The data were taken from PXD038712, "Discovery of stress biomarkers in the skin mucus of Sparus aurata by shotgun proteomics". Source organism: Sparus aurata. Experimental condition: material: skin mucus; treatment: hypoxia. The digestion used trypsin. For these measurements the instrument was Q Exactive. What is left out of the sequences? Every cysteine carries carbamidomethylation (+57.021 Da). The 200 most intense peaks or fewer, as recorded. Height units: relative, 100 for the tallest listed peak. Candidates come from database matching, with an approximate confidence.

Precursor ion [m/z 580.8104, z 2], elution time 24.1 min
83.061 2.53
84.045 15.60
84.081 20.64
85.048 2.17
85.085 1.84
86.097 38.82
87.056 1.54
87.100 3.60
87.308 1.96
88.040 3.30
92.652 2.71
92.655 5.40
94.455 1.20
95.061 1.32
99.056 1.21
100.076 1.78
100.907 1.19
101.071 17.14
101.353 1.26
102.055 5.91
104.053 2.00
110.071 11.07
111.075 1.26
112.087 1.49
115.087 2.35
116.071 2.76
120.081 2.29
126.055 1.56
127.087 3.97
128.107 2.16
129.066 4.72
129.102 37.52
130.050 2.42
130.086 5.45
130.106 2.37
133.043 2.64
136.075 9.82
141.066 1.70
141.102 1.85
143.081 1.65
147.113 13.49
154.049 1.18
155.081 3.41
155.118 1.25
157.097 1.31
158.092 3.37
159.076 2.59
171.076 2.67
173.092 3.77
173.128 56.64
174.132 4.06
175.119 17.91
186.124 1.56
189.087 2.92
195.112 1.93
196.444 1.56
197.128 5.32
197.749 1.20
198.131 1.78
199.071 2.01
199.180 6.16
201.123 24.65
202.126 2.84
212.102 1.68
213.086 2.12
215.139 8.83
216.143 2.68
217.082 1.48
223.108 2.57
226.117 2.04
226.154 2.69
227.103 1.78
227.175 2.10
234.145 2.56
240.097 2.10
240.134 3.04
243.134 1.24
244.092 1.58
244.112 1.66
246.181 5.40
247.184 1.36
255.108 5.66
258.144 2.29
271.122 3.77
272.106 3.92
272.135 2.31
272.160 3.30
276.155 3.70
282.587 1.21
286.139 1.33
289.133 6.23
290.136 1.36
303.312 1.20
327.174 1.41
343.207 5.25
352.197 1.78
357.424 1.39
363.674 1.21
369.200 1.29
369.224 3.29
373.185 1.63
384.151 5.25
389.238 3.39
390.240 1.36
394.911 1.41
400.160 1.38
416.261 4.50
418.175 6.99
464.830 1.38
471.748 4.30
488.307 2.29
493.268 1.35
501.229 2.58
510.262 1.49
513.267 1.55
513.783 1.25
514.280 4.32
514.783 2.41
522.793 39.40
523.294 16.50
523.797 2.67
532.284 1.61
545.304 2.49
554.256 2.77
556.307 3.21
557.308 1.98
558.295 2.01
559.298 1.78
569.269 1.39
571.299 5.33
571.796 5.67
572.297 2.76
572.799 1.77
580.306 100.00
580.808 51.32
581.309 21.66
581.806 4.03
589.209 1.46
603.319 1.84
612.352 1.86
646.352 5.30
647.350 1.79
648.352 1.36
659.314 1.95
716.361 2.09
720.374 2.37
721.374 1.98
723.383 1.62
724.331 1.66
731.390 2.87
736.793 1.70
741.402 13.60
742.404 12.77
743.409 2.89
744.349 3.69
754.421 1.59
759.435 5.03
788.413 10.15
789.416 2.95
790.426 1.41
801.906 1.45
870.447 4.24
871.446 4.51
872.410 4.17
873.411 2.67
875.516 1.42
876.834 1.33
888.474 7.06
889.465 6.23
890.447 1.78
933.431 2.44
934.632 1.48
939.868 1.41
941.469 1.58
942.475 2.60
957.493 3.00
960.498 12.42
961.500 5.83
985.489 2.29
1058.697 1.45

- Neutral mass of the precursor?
  Applying (m/z − 1.00728) × 2 yields 1159.606 Da.

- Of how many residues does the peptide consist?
  Peptide length = 12 residues.

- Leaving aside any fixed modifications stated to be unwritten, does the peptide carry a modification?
  No, none to report.

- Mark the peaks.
  147.113  y1
276.155  y2
389.238  y3
488.307  y4
731.390  y7
788.413  y8
889.465  y9
960.498  y10
201.123  b2
272.160  b3
129.102  y1-H2O
130.086  y1-NH3
258.144  y2-H2O
871.446  y9-H2O
471.748  y10-H2O++
173.128  a2
580.808  p++
244.092  int GGE
286.139  int GEV
84.045  E-H2O immonium
84.081  K-NH3 immonium
86.097  L/I immonium
102.055  E immonium
85.048  E-H2O immonium isotope
85.085  K-NH3 immonium isotope
87.100  L/I immonium isotope
130.106  y1-H2O isotope
174.132  a2 isotope
202.126  b2 isotope
390.240  y3 isotope
581.309  p++ isotope
581.806  p++ 2nd isotope
789.416  y8 isotope
790.426  y8 2nd isotope
961.500  y10 isotope

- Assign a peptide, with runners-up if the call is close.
  TVATGGGEVIEK
Match probability: 0.99

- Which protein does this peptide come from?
  Myosin IG (MYO1G, A0A671U6V0), residues 319 to 330.

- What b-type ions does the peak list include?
  b2 and b3.

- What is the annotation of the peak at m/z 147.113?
  Identity of m/z 147.113: y1 - the last residue (K), charge 1+.

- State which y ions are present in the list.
  y1, y2, y3, y4, y7, y8, y9 and y10.